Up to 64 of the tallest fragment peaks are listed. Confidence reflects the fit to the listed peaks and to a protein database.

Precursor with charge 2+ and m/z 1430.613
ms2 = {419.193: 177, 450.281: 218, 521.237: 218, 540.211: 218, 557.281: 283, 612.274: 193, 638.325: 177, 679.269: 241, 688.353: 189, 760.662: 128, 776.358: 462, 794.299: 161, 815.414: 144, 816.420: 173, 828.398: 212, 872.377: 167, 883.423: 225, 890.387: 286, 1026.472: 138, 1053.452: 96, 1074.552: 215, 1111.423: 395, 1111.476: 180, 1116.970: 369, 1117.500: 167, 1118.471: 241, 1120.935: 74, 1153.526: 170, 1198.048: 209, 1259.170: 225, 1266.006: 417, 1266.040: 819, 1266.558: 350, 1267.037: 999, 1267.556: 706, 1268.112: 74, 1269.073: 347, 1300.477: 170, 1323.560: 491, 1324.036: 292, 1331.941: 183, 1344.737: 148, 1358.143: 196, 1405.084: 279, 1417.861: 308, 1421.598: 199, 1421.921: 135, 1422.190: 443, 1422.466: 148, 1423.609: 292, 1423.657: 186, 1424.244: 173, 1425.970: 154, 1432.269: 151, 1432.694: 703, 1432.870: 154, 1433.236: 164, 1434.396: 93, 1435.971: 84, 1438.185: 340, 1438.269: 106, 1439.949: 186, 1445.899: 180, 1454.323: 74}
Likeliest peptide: TLDPSDFNYVGDYVNDDDSYDFKR - fairly high, 90%
Formula: C126H174N30O47 | Matched intensity: 18% | Observed mass: 2859.211 Da | Residues the ladder does not order: T1-L2, P4-F7, V10-D18, S19-D21, F22-R24
Marked peaks: [(450.28, "y3"), (815.41, "y6"), (1266.04, "y21++"), (1323.56, "y22++"), (776.36, "b7"), (890.39, "b8"), (1053.45, "b9"), (872.38, "b8-H2O"), (1421.60, "precursor-H2O++")]

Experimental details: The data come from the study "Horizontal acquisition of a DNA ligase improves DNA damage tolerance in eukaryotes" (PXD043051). Species: Adineta vaga. Recorded for this sample: material: whole animal soluble protein extract. The proteins were cleaved with trypsin. The instrument in this experiment was timsTOF Pro.